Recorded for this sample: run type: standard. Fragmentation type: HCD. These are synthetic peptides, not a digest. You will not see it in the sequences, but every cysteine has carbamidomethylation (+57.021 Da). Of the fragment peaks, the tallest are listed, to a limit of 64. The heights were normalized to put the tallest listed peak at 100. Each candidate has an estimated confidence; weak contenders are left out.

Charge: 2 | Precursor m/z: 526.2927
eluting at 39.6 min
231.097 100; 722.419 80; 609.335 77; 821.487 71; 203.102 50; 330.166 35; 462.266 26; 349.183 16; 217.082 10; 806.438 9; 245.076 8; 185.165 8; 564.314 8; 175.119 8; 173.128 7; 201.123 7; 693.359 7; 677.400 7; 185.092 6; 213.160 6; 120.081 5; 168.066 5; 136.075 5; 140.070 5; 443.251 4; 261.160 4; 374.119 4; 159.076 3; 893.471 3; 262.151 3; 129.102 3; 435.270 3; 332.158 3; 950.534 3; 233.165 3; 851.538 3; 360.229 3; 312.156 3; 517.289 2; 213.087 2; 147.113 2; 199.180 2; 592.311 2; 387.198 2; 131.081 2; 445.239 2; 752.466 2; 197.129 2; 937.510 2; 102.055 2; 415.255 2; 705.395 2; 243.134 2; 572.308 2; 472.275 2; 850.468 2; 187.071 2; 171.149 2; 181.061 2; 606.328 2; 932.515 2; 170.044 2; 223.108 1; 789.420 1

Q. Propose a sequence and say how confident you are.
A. TEVLFLSSR, secure

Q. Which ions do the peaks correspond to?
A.
y1 +R	175.12
y2 +S	262.15
y3 +S	349.18
y4 +L	462.27
y5 +F	609.34
y6 +L	722.42
y7 +V	821.49
y8 +E	950.53
b2 +TE	231.10
b3 +V	330.17
b4 +L	443.25
y3-NH3	332.16
y4-NH3	445.24
y5-NH3	592.31
y6-NH3	705.40
y8-H2O	932.52
b2-H2O	213.09
b3-H2O	312.16
b5-H2O	572.31
a2	203.10
a4	415.26
p-H2O 2+	517.29
int(LS-CO)	173.13
int(VL-CO)	185.17
int(LS)	201.12
int(VL)	213.16
int(LF-CO)	233.17
int(LF)	261.16
int(VLF)	360.23
Imm-E	102.06
Imm-F	120.08

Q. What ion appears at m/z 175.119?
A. It is y1 at m/z 175.119: the last residue (R), charge 1+.

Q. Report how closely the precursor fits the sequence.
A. The calculated m/z is 526.2928, so the error is -0.1 ppm.

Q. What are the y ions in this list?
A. y1, y2, y3, y4, y5, y6, y7 and y8.